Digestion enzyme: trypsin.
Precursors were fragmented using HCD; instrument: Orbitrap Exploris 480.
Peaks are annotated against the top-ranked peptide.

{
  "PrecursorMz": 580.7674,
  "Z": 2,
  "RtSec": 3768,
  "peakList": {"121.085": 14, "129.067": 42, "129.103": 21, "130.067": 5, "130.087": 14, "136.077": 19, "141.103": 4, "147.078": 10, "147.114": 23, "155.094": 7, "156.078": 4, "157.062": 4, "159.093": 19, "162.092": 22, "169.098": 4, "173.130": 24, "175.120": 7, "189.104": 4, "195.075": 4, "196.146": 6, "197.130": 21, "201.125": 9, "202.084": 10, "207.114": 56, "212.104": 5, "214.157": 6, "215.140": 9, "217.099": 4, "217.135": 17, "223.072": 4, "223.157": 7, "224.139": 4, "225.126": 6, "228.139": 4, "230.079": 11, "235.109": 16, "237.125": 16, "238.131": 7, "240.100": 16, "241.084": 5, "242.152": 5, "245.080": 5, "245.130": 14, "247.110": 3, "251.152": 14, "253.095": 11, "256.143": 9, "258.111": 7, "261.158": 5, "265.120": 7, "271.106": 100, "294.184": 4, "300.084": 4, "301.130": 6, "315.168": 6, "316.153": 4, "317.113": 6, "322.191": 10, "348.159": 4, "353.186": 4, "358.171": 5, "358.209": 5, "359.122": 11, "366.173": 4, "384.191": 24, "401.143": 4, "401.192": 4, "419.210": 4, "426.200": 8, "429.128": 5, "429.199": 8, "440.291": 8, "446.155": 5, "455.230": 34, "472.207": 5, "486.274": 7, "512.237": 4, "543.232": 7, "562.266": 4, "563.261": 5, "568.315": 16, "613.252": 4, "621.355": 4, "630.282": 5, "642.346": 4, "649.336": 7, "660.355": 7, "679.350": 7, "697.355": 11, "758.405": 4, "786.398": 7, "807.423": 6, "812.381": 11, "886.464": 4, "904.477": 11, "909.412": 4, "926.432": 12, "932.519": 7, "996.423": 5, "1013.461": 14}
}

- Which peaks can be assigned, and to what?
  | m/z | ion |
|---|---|
| 271.106 | y2 |
| 384.191 | y3 |
| 455.230 | y4 |
| 568.315 | y5 |
| 697.355 | y6 |
| 812.381 | y7 |
| 926.432 | y8 |
| 1013.461 | y9 |
| 235.109 | b2 |
| 253.095 | y2-H2O |
| 366.173 | y3-H2O |
| 679.350 | y6-H2O |
| 909.412 | y8-NH3 |
| 996.423 | y9-NH3 |
| 217.099 | b2-H2O |
| 207.114 | a2 |
| 317.113 | SND internal |
| 322.191 | ALH internal |
| 359.122 | NDE internal |
| 429.199 | DEIA internal |
| 446.155 | SNDE internal |
| 472.207 | NDEI internal |

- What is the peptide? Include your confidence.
  FSNDEIALHD (confidence 0.99)

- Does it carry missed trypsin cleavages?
  The peptide contains none.

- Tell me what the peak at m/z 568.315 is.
  m/z 568.315 is due to y5, that is, the last 5 residues (IALHD), charge 1+.

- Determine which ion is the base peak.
  That's y2 at m/z 271.106, in other words the last 2 residues (HD), charge 1+.